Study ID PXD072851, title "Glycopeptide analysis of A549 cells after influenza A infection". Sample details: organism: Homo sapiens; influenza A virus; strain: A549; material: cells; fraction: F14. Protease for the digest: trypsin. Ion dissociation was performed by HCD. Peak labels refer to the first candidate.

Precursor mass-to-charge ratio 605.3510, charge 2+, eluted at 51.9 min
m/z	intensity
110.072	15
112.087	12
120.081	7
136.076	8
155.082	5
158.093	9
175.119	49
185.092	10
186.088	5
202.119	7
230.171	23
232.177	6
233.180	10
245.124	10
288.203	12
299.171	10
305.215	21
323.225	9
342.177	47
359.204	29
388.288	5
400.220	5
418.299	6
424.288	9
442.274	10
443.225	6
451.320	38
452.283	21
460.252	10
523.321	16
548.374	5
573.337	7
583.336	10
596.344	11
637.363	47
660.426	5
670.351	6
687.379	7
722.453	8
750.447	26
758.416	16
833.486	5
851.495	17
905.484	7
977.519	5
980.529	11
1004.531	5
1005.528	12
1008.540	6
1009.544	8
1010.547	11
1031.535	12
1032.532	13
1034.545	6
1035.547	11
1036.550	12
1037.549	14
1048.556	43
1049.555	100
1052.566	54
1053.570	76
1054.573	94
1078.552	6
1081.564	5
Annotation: immonium R-NH3 112.09, immonium F 120.08, y1-NH3 158.09, y1 175.12, y2-NH3 245.12, int(ANL) 299.17, intact tag 305.22, y3-NH3 342.18, y3 359.20, int(ANLT) 400.22, a1 424.29, y4-NH3 443.23, b1 452.28, y4 460.25, b2 523.32, y5 573.34, p-H2O^2 596.34, b3 637.36, y6-NH3 670.35, y6 687.38, a4 722.45, b4 750.45, y7 758.42, b5-H2O 833.49, b5 851.50
Top hit: [+304.2071]-FANLTPSR [very high, 99%]
PTMs: a TMTpro tag on the N-terminus
Elemental formula: C48[13C]7H89N13[15N]2O15
Monoisotopic mass: 1208.6838 Da
Error: +3.0 ppm
Explained intensity: 37%
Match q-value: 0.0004
Protein match: Protein transport protein Sec16A (SEC16A, O15027)
Position in protein: 2050-2057
Species: Homo sapiens
Measured neutral mass: 1208.687 Da